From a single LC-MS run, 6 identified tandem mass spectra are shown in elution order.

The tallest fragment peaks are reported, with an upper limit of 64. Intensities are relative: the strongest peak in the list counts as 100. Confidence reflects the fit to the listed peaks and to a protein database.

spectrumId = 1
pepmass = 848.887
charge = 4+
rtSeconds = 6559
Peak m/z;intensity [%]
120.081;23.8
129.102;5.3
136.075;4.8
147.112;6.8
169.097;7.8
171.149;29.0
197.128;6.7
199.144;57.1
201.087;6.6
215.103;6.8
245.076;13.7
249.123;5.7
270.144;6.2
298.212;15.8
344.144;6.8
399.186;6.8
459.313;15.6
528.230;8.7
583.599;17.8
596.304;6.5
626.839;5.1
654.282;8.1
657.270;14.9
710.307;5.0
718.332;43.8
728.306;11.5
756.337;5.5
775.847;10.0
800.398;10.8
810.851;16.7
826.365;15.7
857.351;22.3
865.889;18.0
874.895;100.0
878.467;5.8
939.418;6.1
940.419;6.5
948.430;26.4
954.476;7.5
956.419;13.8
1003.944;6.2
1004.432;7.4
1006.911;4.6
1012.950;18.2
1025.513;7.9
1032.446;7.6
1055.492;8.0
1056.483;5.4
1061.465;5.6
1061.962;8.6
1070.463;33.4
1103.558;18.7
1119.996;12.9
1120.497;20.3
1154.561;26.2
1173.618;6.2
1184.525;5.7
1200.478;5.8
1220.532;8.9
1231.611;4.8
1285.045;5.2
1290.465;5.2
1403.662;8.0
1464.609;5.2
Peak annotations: 147.112 y1 +K, 459.313 y3 +RR, 718.332 y12++, 775.847 y13++ +D, 826.365 y14++ +T, 874.895 y15++ +P, 583.599 y15+++, 948.430 y16++ +F, 1012.950 y17++ +E, 1070.463 y18++ +D, 1119.996 y19++ +V, 1184.525 y20++ +E, 1032.446 y27+++, 199.144 b2 +VV, 298.212 b3 +V, 954.476 b9, 1025.513 b10 +A, 1154.561 b11 +E, 129.102 y1-H2O, 865.889 y15-H2O++, 939.418 y16-H2O++, 1003.944 y17-H2O++, 1004.432 y17-NH3++, 1061.465 y18-H2O++, 171.149 a2, 169.097 int. PA, 197.128 int. VP, 201.087 int. EA, 215.103 int. VD, 245.076 int. DE, 270.144 int. PAT, 344.144 int. EVD, 399.186 int. PATE, 528.230 int. PATEE, 657.270 int. PATEEE, 120.081 imm F, 1061.962 y18-H2O++ 13C, 1120.497 y19++ 13C
Shortlist:
* VVVPATEEEAEVDEFPTDGEMSAQEEDRRK	90%

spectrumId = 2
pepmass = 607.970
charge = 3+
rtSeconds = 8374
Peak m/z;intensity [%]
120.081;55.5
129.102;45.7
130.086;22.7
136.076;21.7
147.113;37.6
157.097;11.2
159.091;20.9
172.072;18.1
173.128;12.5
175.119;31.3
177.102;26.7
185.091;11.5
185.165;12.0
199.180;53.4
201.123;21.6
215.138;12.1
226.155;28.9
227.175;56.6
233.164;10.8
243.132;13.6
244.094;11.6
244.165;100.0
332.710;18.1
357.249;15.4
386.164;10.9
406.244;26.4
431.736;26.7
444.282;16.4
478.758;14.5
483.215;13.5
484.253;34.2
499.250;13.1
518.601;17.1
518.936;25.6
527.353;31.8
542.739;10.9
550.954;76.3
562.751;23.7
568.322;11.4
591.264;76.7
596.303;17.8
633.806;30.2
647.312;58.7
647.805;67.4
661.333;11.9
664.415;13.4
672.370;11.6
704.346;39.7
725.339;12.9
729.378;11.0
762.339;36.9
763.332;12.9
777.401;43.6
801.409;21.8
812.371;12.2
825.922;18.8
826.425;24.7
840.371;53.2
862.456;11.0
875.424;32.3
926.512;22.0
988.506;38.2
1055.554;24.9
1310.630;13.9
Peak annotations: 147.113 y1 +K, 244.165 y2 +P, 357.249 y3 +L, 527.353 y5 +GL, 664.415 y6 +H, 332.710 y6++, 406.244 y7++ +F, 926.512 y8 +D, 1055.554 y9 +E, 777.401 y14++, 518.601 y14+++, 825.922 y15++ +P, 550.954 y15+++, 172.072 b2 +(+43.01)-GA, 129.102 y1-H2O, 130.086 y1-NH3, 226.155 y2-H2O, 386.164 int. PSSN, 483.215 int. PPSSN, 499.250 int. PSSNI, 596.303 int. PPSSNI, 120.081 imm F, 518.936 y14+++ 13C, 826.425 y15++ 13C
Shortlist:
* (+43.01)-GAPPSSNIEDFHGLLPK	90%

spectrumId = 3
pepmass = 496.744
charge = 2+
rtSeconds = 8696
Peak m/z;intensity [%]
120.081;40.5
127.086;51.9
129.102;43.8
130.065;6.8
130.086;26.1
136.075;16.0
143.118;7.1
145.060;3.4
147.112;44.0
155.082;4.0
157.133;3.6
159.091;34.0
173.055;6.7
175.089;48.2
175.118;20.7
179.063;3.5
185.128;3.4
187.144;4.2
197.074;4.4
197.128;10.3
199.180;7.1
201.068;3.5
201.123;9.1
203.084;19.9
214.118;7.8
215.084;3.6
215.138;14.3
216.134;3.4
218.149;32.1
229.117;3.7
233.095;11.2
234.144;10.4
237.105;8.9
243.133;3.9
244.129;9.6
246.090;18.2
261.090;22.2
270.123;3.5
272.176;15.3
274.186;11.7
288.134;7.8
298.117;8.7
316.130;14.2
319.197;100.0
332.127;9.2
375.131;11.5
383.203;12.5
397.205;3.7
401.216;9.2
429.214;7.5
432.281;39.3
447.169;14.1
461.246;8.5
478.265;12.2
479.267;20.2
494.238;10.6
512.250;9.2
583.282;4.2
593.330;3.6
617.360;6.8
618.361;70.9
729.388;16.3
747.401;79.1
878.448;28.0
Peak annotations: 147.112 y1 +K, 218.149 y2 +A, 319.197 y3 +T, 432.281 y4 +I, 618.361 y5 +W, 747.401 y6 +E, 878.448 y7 +M, 246.090 b2 +(+43.01)-AM, 375.131 b3 +E, 129.102 y1-H2O, 130.086 y1-NH3, 201.123 y2-NH3, 729.388 y6-H2O, 187.144 int. IT-CO, 197.128 int. IT-H2O, 215.138 int. IT, 233.095 int. ME-CO, 261.090 int. ME, 288.134 int. EW-CO, 298.117 int. EW-H2O, 316.130 int. EW, 401.216 int. WIT, 429.214 int. EWI, 447.169 int. MEW, 159.091 imm W
Shortlist:
* (+43.01)-AMEWITAK	99%

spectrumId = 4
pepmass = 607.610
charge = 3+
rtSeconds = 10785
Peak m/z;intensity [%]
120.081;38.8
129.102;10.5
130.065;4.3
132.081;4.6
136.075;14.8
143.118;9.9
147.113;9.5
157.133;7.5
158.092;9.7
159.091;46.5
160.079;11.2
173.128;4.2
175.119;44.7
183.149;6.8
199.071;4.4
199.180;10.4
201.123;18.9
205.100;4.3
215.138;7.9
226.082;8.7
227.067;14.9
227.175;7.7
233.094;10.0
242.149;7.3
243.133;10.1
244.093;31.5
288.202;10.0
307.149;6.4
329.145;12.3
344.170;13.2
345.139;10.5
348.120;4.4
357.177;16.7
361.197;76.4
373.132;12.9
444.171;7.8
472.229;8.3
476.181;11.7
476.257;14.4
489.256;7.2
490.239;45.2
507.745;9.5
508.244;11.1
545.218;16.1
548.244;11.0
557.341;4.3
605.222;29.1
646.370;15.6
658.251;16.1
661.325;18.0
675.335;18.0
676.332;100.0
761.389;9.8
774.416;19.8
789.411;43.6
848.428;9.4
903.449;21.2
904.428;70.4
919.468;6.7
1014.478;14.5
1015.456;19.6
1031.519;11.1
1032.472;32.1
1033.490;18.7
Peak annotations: 175.119 y1 +R, 361.197 y2 +W, 490.239 y3 +Q(+0.98), 904.428 y6 +DLW, 233.094 b2 +MT, 348.120 b3 +D, 476.181 b4 +Q, 605.222 b5 +E, 158.092 y1-NH3, 344.170 y2-NH3, 472.229 y3-H2O, 1014.478 y7-H2O, 1015.456 y7-NH3, 507.745 y7-H2O++, 658.251 b6-H2O, 205.100 a2, 242.149 int. IQ, 244.093 int. DQ, 329.145 int. QEA, 345.139 int. TDQ, 357.177 int. IQD, 373.132 int. DQE, 444.171 int. DQEA, 159.091 imm W, 508.244 y7-H2O++ 13C
Shortlist:
* MTDQEAIQDLWQ(+0.98)WR	95%

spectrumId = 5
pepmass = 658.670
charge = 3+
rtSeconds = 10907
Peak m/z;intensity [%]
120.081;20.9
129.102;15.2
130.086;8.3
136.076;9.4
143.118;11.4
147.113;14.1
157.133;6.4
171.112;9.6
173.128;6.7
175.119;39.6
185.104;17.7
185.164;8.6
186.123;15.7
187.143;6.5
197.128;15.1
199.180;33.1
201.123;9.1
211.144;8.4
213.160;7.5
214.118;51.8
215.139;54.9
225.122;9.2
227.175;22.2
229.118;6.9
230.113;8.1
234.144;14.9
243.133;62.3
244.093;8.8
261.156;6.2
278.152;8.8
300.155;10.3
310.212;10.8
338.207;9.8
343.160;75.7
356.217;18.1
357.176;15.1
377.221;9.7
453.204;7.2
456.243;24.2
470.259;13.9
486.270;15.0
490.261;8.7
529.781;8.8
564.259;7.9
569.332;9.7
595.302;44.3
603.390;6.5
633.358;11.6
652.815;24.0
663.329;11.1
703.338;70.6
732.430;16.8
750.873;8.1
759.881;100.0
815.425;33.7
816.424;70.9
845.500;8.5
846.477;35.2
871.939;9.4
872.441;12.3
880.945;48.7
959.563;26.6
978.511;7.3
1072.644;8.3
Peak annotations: 175.119 y1 +R, 490.261 y4 +LSD, 815.425 y7 +PVE, 486.270 y8++ +R, 529.781 y9++ +S, 595.302 y10++ +M, 652.815 y11++ +D, 703.338 y12++ +T, 759.881 y13++ +L, 816.424 y14++ +I, 880.945 y15++ +E, 214.118 b2 +(+43.01)-GI, 343.160 b3 +E, 456.243 b4 +I, 569.332 b5 +L, 750.873 y13-H2O++, 871.939 y15-H2O++, 186.123 a2, 173.128 int. LS-CO, 187.143 int. LT-CO, 197.128 int. PV, 199.180 int. IL-CO, 201.123 int. LS, 215.139 int. LT, 225.122 int. IE-H2O, 227.175 int. IL, 229.118 int. VE, 243.133 int. IE, 338.207 int. IEI-H2O, 356.217 int. IEI, 872.441 y15-H2O++ 13C
Shortlist:
* (+43.01)-GIEILTDMSRPVELSDR	99%

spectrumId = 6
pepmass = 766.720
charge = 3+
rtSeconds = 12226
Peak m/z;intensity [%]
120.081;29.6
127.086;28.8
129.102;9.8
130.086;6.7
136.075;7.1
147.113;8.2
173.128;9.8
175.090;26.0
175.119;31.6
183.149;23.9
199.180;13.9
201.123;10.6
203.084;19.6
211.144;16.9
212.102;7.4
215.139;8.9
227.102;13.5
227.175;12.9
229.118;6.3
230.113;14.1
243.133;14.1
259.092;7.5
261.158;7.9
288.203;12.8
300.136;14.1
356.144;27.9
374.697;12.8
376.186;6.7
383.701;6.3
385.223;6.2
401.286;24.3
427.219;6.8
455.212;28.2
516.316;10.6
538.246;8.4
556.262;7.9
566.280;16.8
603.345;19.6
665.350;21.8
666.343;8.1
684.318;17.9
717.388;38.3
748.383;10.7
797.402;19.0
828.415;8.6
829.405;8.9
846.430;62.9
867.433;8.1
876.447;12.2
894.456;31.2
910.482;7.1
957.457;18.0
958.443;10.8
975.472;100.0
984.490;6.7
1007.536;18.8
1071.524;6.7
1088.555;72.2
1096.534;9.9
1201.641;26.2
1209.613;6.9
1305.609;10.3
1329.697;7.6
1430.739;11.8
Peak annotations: 175.119 y1 +R, 288.203 y2 +I, 401.286 y3 +L, 516.316 y4 +D, 603.345 y5 +S, 717.388 y6 +N, 846.430 y7 +E, 975.472 y8 +E, 1088.555 y9 +L, 1201.641 y10 +I, 1329.697 y11 +Q, 665.350 y11++, 1430.739 y12 +T, 894.456 y15++ +EEV, 203.084 b2 +AM, 300.136 b3 +P, 867.433 b8, 1096.534 b10 +TQ, 1209.613 b11 +I, 828.415 y7-H2O, 829.405 y7-NH3, 957.457 y8-H2O, 958.443 y8-NH3, 1071.524 y9-NH3, 175.090 a2, 173.128 int. VT-CO, 183.149 int. PL-CO, 199.180 int. IL-CO, 201.123 int. VT, 211.144 int. PL, 212.102 int. TQ-H2O, 215.139 int. LE-CO, 227.102 int. PE, 227.175 int. IL, 229.118 int. EV, 230.113 int. TQ, 243.133 int. LE, 259.092 int. EE, 356.144 int. PEE, 455.212 int. PEEV, 556.262 int. PEEVT, 566.280 int. PLPEE, 684.318 int. PEEVTQ
Shortlist:
* AMPLPEEVTQILEENSDLIR at M+1	90%

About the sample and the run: organism=Homo sapiens. Conditions of this sample: run type: fraction series; strain: HEK293; material: cells; dose: 250 µg peptide; fraction: 02. enzyme=trypsin. How were the ions fragmented? By HCD.